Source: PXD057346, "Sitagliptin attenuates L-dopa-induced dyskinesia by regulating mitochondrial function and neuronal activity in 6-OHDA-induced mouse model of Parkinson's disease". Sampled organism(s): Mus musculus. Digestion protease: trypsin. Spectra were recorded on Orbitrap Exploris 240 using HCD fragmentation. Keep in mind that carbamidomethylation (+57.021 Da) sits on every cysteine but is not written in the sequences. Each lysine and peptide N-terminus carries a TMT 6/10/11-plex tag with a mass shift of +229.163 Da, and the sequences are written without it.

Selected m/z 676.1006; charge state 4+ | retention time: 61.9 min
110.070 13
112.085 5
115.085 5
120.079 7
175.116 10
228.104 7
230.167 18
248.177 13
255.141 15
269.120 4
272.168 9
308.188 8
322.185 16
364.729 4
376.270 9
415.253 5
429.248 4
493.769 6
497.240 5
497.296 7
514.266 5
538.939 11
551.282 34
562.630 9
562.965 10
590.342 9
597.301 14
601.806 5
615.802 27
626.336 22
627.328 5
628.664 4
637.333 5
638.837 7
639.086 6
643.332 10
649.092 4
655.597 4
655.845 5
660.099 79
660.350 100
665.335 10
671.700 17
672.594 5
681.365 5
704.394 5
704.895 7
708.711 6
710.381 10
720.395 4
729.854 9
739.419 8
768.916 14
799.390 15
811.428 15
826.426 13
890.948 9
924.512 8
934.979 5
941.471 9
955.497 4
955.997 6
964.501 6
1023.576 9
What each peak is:
175.116: y1 +R
272.168: y2 +P
514.266: y4 +QN
322.185: b4++
429.248: b6++ +LT
493.769: b7++ +E
551.282: b8++ +D
615.802: b9++ +E
665.335: b10++ +V
729.854: b11++ +E
538.939: b12+++ +R
964.501: b15++ +VIT
643.332: b15+++
255.141: y2-NH3
497.240: y4-NH3
597.301: y5-CH4SO
710.381: y6-CH4SO
811.428: y7-CH4SO
924.512: y8-CH4SO
1023.576: y9-CH4SO
497.296: b3-NH3
626.336: b4-NH3
739.419: b5-NH3
799.390: b12-NH3++
955.497: b15-H2O++
955.997: b15-NH3++
660.099: precursor-CH4SO++++
112.085: imm(R-NH3)
230.167: intact tag
660.350: precursor-CH4SO++++ isotope
Putative peptide: RAGELTEDEVERVITIM[Oxidation]QNPR, 0.99
Theoretical neutral mass: 2700.4068 Da | Bond coverage: 12 of 20 | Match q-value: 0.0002